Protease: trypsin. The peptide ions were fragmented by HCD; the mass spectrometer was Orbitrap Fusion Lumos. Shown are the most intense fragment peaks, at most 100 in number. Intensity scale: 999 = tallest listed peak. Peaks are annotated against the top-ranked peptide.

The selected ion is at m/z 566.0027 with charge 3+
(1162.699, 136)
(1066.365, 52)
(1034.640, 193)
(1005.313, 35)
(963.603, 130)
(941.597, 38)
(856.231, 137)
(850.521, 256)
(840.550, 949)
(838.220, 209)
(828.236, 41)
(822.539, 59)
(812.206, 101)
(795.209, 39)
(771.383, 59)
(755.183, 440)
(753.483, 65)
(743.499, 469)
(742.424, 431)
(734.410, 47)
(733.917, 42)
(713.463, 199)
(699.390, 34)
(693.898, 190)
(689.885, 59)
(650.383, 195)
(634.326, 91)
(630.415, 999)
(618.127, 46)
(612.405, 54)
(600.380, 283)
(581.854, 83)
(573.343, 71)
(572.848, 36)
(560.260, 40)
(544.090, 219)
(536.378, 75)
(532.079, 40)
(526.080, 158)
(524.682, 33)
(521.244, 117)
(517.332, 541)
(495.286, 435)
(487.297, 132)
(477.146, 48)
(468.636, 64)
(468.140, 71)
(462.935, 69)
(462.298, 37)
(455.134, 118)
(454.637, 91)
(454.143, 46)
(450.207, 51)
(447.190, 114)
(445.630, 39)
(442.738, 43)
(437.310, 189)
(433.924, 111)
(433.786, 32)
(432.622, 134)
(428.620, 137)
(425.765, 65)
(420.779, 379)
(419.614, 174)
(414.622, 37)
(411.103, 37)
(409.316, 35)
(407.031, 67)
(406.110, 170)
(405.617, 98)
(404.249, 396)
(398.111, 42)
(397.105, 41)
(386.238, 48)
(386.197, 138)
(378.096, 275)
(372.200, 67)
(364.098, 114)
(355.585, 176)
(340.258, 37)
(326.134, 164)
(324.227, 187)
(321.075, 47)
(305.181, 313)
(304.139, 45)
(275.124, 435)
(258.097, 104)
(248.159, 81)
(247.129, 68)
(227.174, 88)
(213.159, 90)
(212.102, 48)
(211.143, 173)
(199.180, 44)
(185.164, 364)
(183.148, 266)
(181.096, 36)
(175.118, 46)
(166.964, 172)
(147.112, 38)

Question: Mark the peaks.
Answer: y1 at 175.118 | a2 at 185.164 | b2 at 213.159 | y7²⁺ at 425.765 | y12³⁺ at 462.935 | y4 at 487.297 | y13³⁺ at 495.286 | y10-NH3²⁺ at 573.343 | y10²⁺ at 581.854 | y5 at 600.380 | y11²⁺ at 650.383 | y12²⁺ at 693.898 | y6 at 713.463 | y13-NH3²⁺ at 733.917 | y13²⁺ at 742.424 | y7 at 850.521 | y8 at 963.603 | y9 at 1034.640 | y10 at 1162.699

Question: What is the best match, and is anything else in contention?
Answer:
1. LVPSHQAIHLLQIAR (confidence 99%)